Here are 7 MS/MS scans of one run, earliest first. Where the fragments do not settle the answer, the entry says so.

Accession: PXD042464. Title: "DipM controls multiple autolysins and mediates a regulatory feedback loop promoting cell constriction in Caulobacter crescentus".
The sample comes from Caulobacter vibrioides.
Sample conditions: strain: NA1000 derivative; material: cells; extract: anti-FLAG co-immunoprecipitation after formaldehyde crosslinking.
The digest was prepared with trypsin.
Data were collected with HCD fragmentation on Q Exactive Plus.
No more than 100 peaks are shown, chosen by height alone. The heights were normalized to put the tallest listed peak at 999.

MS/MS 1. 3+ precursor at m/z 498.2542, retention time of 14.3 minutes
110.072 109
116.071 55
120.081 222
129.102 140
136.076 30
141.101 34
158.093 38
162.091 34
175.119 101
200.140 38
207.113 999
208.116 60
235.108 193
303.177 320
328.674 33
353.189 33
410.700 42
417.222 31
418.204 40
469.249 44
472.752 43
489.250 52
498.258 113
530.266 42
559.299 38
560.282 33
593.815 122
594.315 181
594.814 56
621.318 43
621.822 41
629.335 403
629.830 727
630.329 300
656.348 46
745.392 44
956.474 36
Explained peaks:
175.119	y1 +R
303.177	y3 +AG
418.204	y4 +N[Deamidated]
489.250	y5 +A
560.282	y6 +A
472.752	y9++ +RDL
530.266	y10++ +D
594.315	y11++ +K
629.830	y12++ +A
469.249	y13+++ +F
235.108	b2 +SF
353.189	b6++
410.700	b7++ +D
158.093	y1-NH3
656.348	y7-NH3
328.674	y7-NH3++
621.318	y12-NH3++
417.222	b4-NH3
207.113	a2
498.258	prec+++
200.140	int. AK
120.081	F immonium
208.116	a2 isotope
594.814	y11++ isotope
621.822	y12-NH3++ isotope
630.329	y12++ isotope
Proposed peptide: SFAKDRDLAAN[Deamidated]AGR
Confidence in the match: 0.98
Modified residues: deamidation on N11
Elemental formula: C62H101N21O22
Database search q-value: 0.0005

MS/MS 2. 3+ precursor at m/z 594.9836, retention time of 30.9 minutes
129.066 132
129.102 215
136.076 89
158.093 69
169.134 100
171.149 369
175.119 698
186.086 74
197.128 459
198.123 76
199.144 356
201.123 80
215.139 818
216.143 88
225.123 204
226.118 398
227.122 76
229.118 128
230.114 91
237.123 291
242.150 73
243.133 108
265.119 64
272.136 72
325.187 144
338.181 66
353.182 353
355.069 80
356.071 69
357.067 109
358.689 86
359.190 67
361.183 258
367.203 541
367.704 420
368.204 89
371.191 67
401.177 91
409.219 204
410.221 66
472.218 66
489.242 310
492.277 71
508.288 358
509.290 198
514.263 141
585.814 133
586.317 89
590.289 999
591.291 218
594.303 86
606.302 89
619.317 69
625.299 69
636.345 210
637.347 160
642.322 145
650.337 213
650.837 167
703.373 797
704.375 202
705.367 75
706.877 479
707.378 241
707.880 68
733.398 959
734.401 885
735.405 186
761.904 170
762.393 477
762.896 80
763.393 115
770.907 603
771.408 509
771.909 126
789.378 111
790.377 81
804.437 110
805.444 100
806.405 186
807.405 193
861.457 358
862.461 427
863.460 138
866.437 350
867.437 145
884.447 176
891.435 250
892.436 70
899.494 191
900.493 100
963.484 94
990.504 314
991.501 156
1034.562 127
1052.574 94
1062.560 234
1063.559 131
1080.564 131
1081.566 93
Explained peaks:
175.119	y1 +R
361.183	y3 +AD
489.242	y4 +Q
590.289	y5 +T
703.373	y6 +I
899.494	y8 +PV
585.814	y10++ +RD
650.337	y11++ +E
706.877	y12++ +L
770.907	y13++ +Q
243.133	b2 +EI
371.191	b3 +Q
884.447	b7
1080.564	b9 +PV
158.093	y1-NH3
272.136	y2-H2O
472.218	y4-NH3
761.904	y13-H2O++
762.393	y13-NH3++
225.123	b2-H2O
353.182	b3-H2O
866.437	b7-H2O
963.484	b8-H2O
1062.560	b9-H2O
215.139	a2
1052.574	a9
169.134	int. PV-CO
197.128	int. PV
230.114	int. TQ
242.150	int. IQ
401.177	int. ERD
514.263	int. LERD
216.143	a2 isotope
586.317	y10++ isotope
591.291	y5 isotope
650.837	y11++ isotope
704.375	y6 isotope
707.378	y12++ isotope
707.880	y12++ 2nd isotope
762.896	y13-NH3++ isotope
763.393	y13-NH3++ 2nd isotope
771.408	y13++ isotope
771.909	y13++ 2nd isotope
867.437	b7-H2O isotope
900.493	y8 isotope
1063.559	b9-H2O isotope
1081.566	b9 isotope
Proposed peptide: EIQLERDPVITQADR
Confidence in the match: 0.75

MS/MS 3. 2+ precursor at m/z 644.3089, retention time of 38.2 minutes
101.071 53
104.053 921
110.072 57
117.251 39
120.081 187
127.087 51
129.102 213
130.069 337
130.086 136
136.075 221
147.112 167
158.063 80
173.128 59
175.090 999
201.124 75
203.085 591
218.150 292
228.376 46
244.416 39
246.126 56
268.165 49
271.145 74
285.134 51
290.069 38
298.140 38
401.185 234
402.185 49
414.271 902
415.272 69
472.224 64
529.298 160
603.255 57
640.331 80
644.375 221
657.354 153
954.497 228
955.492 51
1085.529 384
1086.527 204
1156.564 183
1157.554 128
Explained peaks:
147.112	y1 +K
218.150	y2 +A
414.271	y4 +PV
529.298	y5 +D
657.354	y6 +Q
954.497	y9 +D[Dehydrated]SL
1085.529	y10 +M
1156.564	y11 +A
203.085	b2 +MA
129.102	y1-H2O
130.086	y1-NH3
201.124	y2-NH3
640.331	y6-NH3
175.090	a2
268.165	int. PVA
298.140	int. D[Dehydrated]SL
101.071	Q immonium
104.053	M immonium
415.272	y4 isotope
955.492	y9 isotope
1086.527	y10 isotope
Proposed peptide: MAMD[Dehydrated]SLQDPVAK
Confidence in the match: 0.70
Alternatives: MAMDS[Dehydrated]LQDPVAK (0.15)
Positional isomers that this scan does not fully resolve.

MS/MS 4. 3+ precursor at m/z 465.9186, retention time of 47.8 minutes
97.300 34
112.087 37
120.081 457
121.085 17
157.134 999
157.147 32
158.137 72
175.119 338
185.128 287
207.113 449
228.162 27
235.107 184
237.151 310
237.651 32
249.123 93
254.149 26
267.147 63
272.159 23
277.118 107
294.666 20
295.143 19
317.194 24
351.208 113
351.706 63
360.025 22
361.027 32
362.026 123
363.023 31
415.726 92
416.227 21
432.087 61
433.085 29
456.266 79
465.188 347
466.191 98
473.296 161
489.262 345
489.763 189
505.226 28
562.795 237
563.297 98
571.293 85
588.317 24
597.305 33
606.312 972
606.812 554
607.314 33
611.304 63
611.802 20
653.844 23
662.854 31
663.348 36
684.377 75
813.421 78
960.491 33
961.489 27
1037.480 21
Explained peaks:
175.119	y1 +R
473.296	y4 +AAR
237.151	y4++
588.317	y5 +D
294.666	y5++
351.208	y6++ +L
415.726	y7++ +E
489.262	y8++ +F
562.795	y9++ +F
606.312	y10++ +S
662.854	y11++ +L
185.128	b2 +AL
272.159	b3 +S
456.266	y4-NH3
571.293	y5-NH3
684.377	y6-NH3
813.421	y7-NH3
960.491	y8-NH3
597.305	y10-H2O++
653.844	y11-H2O++
254.149	b3-H2O
157.134	a2
207.113	int. SF-CO
235.107	int. SF
249.123	int. FE-CO
267.147	int. FF-CO
277.118	int. FE
295.143	int. FF
505.226	int. FELD
112.087	R-NH3 immonium
120.081	F immonium
121.085	F immonium isotope
158.137	a2 isotope
237.651	y4++ isotope
351.706	y6++ isotope
416.227	y7++ isotope
489.763	y8++ isotope
563.297	y9++ isotope
606.812	y10++ isotope
607.314	y10++ 2nd isotope
961.489	y8-NH3 isotope
Proposed peptide: ALSFFELDAARR
Confidence in the match: 0.99
Modified residues: none
Elemental formula: C63H98N18O18
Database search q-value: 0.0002
Termini: one end was not made by the enzyme

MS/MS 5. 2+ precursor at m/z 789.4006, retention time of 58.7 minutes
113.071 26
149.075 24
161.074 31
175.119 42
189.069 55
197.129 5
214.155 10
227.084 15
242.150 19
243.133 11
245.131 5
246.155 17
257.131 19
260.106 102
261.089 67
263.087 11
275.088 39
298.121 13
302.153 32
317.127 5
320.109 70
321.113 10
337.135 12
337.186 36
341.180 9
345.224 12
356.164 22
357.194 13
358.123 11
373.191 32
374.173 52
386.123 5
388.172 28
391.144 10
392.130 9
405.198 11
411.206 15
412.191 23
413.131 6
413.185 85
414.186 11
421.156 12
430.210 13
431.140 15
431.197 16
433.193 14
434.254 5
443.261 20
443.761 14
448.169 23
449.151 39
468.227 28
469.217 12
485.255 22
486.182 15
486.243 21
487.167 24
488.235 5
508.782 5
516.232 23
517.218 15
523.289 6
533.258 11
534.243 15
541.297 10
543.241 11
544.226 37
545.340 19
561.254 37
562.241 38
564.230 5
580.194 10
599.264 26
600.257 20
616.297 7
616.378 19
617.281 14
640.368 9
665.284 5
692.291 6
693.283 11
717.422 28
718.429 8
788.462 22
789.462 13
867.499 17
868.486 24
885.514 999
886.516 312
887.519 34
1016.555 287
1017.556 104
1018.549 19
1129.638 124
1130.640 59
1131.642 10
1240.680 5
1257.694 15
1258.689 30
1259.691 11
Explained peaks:
175.119	y1 +R
246.155	y2 +A
345.224	y3 +V
545.340	y5 +SL
616.378	y6 +A
717.422	y7 +T
885.514	y9 +PA
443.261	y9++
1016.555	y10 +M
508.782	y10++
1129.638	y11 +L
1257.694	y12 +Q
189.069	b2 +GM
320.109	b3 +M
448.169	b4 +Q
561.254	b5 +L
692.291	b6 +M
867.499	y9-H2O
868.486	y9-NH3
434.254	y9-H2O++
1240.680	y12-NH3
431.140	b4-NH3
543.241	b5-H2O
544.226	b5-NH3
161.074	a2
533.258	a5
214.155	int. QL-CO
242.150	int. QL
245.131	int. LM
260.106	int. MQ
263.087	int. MM
341.180	int. PATA
373.191	int. MQL
391.144	int. MMQ
541.297	int. PATASL
321.113	b3 isotope
443.761	y9++ isotope
718.429	y7 isotope
886.516	y9 isotope
887.519	y9 2nd isotope
1017.556	y10 isotope
1130.640	y11 isotope
1131.642	y11 2nd isotope
1258.689	y12 isotope
1259.691	y12 2nd isotope
Proposed peptide: GMMQLMPATASLVAR isolated at M+1
Confidence in the match: 0.85
Alternatives: GMMQ[Deamidated]LMPATASLVAR (0.05)
A deamidated peptide is hard to tell from a heavier isotope of the unmodified one.
Modified residues: none
Elemental formula: C66H117N19O19S3

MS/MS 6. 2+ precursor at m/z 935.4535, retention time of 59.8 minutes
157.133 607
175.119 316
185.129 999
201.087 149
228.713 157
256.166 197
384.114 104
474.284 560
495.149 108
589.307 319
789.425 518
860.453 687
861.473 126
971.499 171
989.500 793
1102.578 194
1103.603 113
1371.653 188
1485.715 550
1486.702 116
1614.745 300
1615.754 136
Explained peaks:
175.119	y1 +R
474.284	y3 +WL
589.307	y4 +D
789.425	y6 +SI
860.453	y7 +A
989.500	y8 +E
1102.578	y9 +I
1371.653	y12 +N[Ammonia-loss]GD
1485.715	y13 +N
1614.745	y14 +E
185.129	b2 +AL
256.166	b3 +A
971.499	y8-H2O
157.133	a2
201.087	int. AE
384.114	int. NN[Ammonia-loss]GD
1615.754	y14 isotope
Proposed peptide: ALAENN[Ammonia-loss]GDIEASIDWLR
Confidence in the match: 0.65
Alternatives: ALAEN[Ammonia-loss]NGDIEASIDWLR (0.05)
Positional isomers that this scan does not fully resolve.

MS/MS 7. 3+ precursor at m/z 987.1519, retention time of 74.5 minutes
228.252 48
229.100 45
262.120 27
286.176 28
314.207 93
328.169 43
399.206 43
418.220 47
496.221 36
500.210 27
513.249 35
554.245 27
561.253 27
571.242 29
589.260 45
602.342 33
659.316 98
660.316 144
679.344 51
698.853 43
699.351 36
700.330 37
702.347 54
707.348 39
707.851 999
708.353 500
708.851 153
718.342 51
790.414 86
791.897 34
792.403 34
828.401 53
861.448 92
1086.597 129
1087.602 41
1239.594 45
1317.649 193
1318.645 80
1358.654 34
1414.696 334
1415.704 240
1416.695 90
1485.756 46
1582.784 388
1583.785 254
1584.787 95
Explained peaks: no ion series assigned
Proposed peptide: no reliable match